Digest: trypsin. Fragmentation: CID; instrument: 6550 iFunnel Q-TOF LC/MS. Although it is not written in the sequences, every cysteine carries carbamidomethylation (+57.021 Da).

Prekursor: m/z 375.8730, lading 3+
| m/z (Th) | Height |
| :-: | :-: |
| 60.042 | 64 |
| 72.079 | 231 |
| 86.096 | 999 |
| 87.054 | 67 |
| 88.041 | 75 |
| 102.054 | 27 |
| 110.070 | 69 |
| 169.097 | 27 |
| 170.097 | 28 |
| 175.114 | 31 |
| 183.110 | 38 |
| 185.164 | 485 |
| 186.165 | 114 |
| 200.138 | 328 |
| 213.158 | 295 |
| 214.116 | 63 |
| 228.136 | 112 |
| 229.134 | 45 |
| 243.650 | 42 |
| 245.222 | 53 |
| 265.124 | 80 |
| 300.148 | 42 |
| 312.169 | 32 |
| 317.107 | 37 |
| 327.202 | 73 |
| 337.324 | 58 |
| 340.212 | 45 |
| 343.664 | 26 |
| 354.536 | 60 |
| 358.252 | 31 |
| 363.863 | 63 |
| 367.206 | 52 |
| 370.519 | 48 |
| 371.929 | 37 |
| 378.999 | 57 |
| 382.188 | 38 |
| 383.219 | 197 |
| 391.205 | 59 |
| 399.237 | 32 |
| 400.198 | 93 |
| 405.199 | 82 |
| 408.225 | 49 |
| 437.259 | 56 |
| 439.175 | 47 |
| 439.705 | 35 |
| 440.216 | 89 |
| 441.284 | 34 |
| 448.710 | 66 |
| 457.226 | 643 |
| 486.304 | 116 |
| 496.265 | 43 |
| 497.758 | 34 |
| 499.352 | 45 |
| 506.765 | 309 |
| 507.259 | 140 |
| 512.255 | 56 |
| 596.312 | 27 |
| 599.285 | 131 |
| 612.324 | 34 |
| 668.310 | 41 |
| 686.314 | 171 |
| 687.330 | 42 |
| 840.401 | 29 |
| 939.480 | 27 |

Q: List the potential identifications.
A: IVNLSSEAHR
Chance of being right: 99%

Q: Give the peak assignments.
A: L/I immonium = 86.096, y8(2+) = 457.226, a2 = 185.164, y9(2+) = 506.765, b2 = 213.158, V immonium = 72.079, y3 = 383.219, y6 = 686.314, y5 = 599.285, b3 = 327.202, H immonium = 110.070, N immonium = 87.054, y8-NH3(2+) = 448.710, internal VN = 214.116, y7-H2O(2+) = 391.205, y4 = 512.255, y5(2+) = 300.148, y6-H2O = 668.310, y9-H2O(2+) = 497.758, E immonium = 102.054, y6(2+) = 343.664

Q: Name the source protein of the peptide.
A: Short-chain dehydrogenase TIC 32 (L484_024263, W9QPK6, Morus notabilis), residues 162 to 171.

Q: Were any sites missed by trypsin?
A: None were missed.

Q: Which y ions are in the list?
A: y3, y4, y5, y6, y8 and y9.

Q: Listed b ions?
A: b2 and b3.